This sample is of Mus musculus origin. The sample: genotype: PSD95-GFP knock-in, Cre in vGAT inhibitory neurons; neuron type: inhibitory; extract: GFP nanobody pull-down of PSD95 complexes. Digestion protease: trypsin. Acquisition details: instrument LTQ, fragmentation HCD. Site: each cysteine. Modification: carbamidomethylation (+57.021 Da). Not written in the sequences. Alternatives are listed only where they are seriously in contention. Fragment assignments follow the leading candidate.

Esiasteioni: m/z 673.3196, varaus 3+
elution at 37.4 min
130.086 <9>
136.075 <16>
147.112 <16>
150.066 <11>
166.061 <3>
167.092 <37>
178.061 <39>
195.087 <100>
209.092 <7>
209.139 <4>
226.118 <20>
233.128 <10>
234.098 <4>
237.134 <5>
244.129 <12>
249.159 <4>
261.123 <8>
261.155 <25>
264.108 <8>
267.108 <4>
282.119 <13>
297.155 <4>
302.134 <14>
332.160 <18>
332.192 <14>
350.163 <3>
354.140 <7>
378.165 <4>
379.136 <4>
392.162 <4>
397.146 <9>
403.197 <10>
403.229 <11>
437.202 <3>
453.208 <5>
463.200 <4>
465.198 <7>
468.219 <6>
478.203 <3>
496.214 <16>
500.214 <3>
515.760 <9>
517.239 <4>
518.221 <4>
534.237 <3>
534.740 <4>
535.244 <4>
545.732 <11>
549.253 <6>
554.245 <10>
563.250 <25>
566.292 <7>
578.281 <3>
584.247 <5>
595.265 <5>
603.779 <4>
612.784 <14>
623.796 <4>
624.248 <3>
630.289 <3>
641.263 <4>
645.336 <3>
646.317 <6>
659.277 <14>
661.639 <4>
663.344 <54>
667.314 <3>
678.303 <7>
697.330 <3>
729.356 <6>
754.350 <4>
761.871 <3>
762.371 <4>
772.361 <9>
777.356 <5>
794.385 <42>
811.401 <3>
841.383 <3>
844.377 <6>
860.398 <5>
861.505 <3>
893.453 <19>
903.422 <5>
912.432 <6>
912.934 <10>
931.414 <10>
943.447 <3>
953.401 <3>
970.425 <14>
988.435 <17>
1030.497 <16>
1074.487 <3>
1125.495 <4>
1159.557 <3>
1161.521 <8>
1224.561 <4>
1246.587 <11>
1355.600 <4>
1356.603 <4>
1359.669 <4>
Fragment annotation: 195.087 is b2 | 663.344 is y6 | 794.385 is y7 | 167.092 is a2 | 563.250 is b10^2+ | 261.155 is y2 | 893.453 is y8 | 332.160 is internal-PYA | 988.435 is b9 | 496.214 is b5 | 136.075 is Imm-Y | 147.112 is y1 | 332.192 is y3 | 659.277 is b6 | 612.784 is b11^2+ | 970.425 is b9-H2O | 302.134 is internal-SDV | 282.119 is b3 | 244.129 is y2-NH3 | 403.229 is y4 | 1246.587 is y11 | 403.197 is internal-PYAA | 912.934 is y16^2+ isotope | 554.245 is b10-H2O^2+ | 233.128 is internal-PY-CO | 130.086 is y1-NH3 | 397.146 is b4 | 515.760 is y9^2+ | 772.361 is b7 | 264.108 is b3-H2O | 261.123 is internal-PY | 465.198 is internal-SDVY | 354.140 is internal-SEH | 678.303 is b12^2+ | 566.292 is y5 | 468.219 is a5 | 912.432 is y16^2+ | 646.317 is y6-NH3 | 903.422 is y16-H2O^2+ | 453.208 is internal-SEHV | 860.398 is y15-NH3^2+ | 237.134 is internal-HV | 777.356 is y7-NH3 | 517.239 is internal-PYAAN | 754.350 is b7-H2O | 762.371 is y13^2+ isotope | 603.779 is b11-H2O^2+ | 209.139 is internal-HV-CO | 267.108 is internal-EH | 463.200 is internal-MPYA | 1125.495 is b10 | 623.796 is y11^2+ | 379.136 is b4-H2O | 1359.669 is y12 | 1356.603 is b12 isotope | 1355.600 is b12 | 378.165 is internal-DVY | 392.162 is internal-MPY | 1224.561 is b11 | 641.263 is b6-H2O | 478.203 is b5-H2O | 1159.557 is y10 | 841.383 is b8-H2O | 667.314 is parent-H2O^3+ | 761.871 is y13^2+ | 811.401 is y14^2+
Call: GHSDVYISEHVMPYAANK
Probability: 0.99
Monoisotopic mass: 2016.9364 Da | Explained intensity: 77% | Cleavages seen: 16 of 17 | Taxon: Mus musculus | Measured neutral mass: 2016.937 Da